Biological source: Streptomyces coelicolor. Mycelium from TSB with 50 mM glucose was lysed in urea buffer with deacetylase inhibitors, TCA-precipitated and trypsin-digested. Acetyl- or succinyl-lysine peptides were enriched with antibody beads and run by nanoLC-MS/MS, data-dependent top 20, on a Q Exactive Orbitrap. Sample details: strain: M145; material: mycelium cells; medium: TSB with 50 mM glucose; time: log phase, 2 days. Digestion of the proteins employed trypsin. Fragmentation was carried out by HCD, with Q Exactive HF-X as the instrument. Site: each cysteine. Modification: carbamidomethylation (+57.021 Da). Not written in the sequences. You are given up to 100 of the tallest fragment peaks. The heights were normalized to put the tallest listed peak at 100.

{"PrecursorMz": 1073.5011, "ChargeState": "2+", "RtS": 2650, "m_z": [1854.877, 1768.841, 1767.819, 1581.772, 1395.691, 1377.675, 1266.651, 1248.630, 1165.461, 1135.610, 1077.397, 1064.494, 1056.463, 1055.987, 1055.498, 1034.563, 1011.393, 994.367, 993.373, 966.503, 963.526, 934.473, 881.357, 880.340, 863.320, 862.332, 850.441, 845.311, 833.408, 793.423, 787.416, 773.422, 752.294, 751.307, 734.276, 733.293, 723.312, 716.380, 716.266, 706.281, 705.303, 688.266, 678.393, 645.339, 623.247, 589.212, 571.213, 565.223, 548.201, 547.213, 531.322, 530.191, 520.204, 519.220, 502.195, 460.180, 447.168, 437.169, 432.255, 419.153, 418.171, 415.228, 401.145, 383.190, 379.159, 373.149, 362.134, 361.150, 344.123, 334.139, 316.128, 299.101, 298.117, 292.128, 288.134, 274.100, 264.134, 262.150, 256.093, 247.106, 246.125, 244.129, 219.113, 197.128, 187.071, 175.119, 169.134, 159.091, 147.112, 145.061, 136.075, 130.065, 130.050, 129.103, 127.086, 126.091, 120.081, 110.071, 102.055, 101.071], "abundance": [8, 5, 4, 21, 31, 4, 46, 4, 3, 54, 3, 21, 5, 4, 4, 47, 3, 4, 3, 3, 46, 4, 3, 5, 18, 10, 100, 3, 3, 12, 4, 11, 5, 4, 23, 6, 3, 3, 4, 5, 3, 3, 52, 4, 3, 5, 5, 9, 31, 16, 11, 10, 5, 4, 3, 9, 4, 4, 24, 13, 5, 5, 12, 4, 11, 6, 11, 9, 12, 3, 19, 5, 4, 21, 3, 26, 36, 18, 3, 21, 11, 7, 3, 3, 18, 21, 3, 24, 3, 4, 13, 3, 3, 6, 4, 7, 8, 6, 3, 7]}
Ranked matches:
#1 QYSGEWEMTAIGDFVK(ac)SR (99%)
Modified residues: acetylation on K16; Precursor error: +1.8 ppm; Matched intensity: 79%; Cleavages seen: 15 of 17; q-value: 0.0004; From protein: Transport associated protein (SCO1903, Q9X9W9); Position in protein: 369-386; Species: Streptomyces coelicolor
Fragment ions: y7 = 850.441, y10 = 1135.610, y5 = 678.393, y9 = 1034.563, y11 = 1266.651, y8 = 963.526, a2 = 264.134, y12 = 1395.691, b5-NH3 = 548.201, Imm-W = 159.091, y3 = 432.255, b6-NH3 = 734.276, b2 = 292.128, prec-H2O++ = 1064.494, y13 = 1581.772, y1 = 175.119, int. EW = 316.128, b7-NH3 = 863.320, int. GE = 187.071, y2 = 262.150, b5-H2O = 547.213, b4-NH3 = 419.153, Imm-Y = 136.075, y6 = 793.423, b3-NH3 = 362.134, y4 = 531.322, b3 = 379.159, b7-H2O = 862.332, b5 = 565.223, b3-H2O = 361.150, int. SGEW = 460.180, Imm-F = 120.081, y16 = 1854.877, Imm-K(ac)-NH3 = 126.091, a1 = 101.071, int. GEW = 373.149, b6-H2O = 733.293, y3-NH3 = 415.228, b7 = 880.340, b4-H2O = 418.171, int. WEM = 447.168, b8-NH3 = 994.367, int. EW-H2O = 298.117, y12-H2O = 1377.675, int. SG = 145.061, b6 = 751.307, int. YSGE = 437.169, y15 = 1767.819, y11-H2O = 1248.630, b10-H2O = 1165.461, int. GEWE = 502.195, Imm-E = 102.055, y7-NH3 = 833.408, b8 = 1011.393, b8-H2O = 993.373, a6 = 723.312, int. EW-CO = 288.134